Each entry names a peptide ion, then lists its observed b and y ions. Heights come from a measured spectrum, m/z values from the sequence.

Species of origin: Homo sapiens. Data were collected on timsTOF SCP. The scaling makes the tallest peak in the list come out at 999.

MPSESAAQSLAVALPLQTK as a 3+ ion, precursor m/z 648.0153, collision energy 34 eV
350.224	507	y6(2+)
376.219	408	y3
445.175	194	b4
489.303	378	y4
586.356	999	y5
603.244	189	b6
674.281	403	b7
699.440	656	y6
770.477	720	y7
802.340	428	b8
869.545	437	y8
889.372	567	b9
940.583	249	y9
1002.456	239	b10
1053.667	99	y10
1073.493	174	b11
1243.599	204	b13

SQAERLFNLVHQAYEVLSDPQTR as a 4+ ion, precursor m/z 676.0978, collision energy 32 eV
501.278	504	y4
616.305	572	y5
648.346	632	b11(2+)
703.337	623	y6
712.376	495	b12(2+)
816.421	743	y7
893.947	999	b15(2+)
915.489	452	y8
943.481	640	b16(2+)
946.474	188	b8

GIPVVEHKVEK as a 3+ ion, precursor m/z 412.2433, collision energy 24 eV
276.155	712	y2
320.692	450	y5(2+)
375.224	653	y3
385.214	633	y6(2+)
434.748	418	y7(2+)
484.282	849	y8(2+)
503.319	699	y4
532.809	999	y9(2+)
640.378	764	y5
769.420	483	y6
868.489	490	y7
967.557	196	y8

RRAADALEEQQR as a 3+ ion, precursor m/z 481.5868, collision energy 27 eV
285.659	679	b5(2+)
431.236	507	y3
442.241	695	b8(2+)
455.284	757	b4
506.762	999	b9(2+)
560.279	648	y4
634.821	866	b11(2+)
641.348	429	b6
689.321	695	y5
873.442	523	y7
1059.506	421	y9

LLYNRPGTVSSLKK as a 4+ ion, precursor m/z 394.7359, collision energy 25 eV
275.208	369	y2
388.292	448	y3
475.324	430	y4
536.827	500	y10(2+)
562.356	341	y5
593.849	999	y11(2+)
661.424	266	y6
675.380	355	y12(2+)
819.493	215	y8
916.546	275	y9

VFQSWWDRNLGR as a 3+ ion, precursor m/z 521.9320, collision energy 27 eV
308.188	883	y5(2+)
345.224	666	y3
458.741	401	y7(2+)
462.235	544	b4
595.297	958	y9(2+)
610.286	707	b9(2+)
615.369	415	y5
659.326	822	y10(2+)
666.828	619	b10(2+)
732.860	999	y11(2+)
834.393	313	b6

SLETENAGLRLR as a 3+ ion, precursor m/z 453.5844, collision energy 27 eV
201.123	112	b2
288.203	110	y2
307.708	130	y5(2+)
330.166	98	b3
400.248	121	y7(2+)
444.304	98	y3
464.770	138	y8(2+)
515.294	670	y9(2+)
579.815	999	y10(2+)
614.410	104	y5
636.357	180	y11(2+)
685.447	184	y6
799.490	74	y7
928.532	90	y8

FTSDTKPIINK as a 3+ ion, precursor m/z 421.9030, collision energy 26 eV
261.156	386	y2
292.692	843	y5(2+)
374.240	311	y3
407.263	693	y7(2+)
451.182	533	b4
464.777	523	y8(2+)
487.324	471	y4
508.293	999	y9(2+)
558.817	650	y10(2+)
584.377	438	y5
712.472	47	y6
928.546	377	y8

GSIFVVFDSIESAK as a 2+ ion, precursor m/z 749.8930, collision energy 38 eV
258.145	999	b3
305.182	976	y3
405.213	102	b4
434.225	574	y4
504.282	448	b5
603.350	519	b6
634.341	338	y6
749.368	669	y7
896.436	291	y8
995.504	708	y9
1094.573	645	y10
1241.641	417	y11

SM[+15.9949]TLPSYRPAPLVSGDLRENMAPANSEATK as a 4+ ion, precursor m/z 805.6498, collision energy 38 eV
235.075	618	b2
336.122	683	b3
448.240	388	y4
449.206	855	b4
535.272	280	y5
560.776	633	b10(2+)
633.291	582	b6
766.380	453	y14(2+)
823.894	316	y15(2+)
852.404	690	y16(2+)
895.921	683	y17(2+)
1001.997	431	y19(2+)
1086.042	999	y21(2+)
1133.526	295	y11

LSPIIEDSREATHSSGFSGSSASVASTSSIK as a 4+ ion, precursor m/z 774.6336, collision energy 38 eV
440.243	225	y9(2+)
535.309	852	y5
622.341	598	y6
693.378	500	y7
792.446	480	y8
879.478	999	y9
950.515	676	y10
1029.990	578	b20(2+)

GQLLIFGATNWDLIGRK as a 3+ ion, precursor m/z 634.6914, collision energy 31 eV
299.171	329	b3
303.214	319	y2
360.235	523	y3
412.255	278	b4
473.319	345	y4
525.340	201	b5
551.804	402	y9(2+)
586.404	205	y5
587.322	446	y10(2+)
615.833	305	y11(2+)
672.408	329	b6
689.367	999	y12(2+)
701.430	365	y6
745.909	399	y13(2+)
802.451	315	y14(2+)
858.993	718	y15(2+)
887.510	141	y7
1001.553	141	y8
1102.600	171	y9
1377.727	251	y12

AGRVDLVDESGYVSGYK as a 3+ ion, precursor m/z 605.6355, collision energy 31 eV
310.176	702	y2
367.198	535	y3
384.235	696	b4
413.725	780	b8(2+)
454.230	561	y4
499.262	999	b5
553.298	561	y5
612.346	741	b6
711.415	354	b7
716.361	400	y6
773.383	574	y7
826.442	458	b8
860.415	470	y8
872.431	599	y16(2+)
955.484	619	b9
989.457	329	y9
1099.538	58	b11
1104.484	606	y10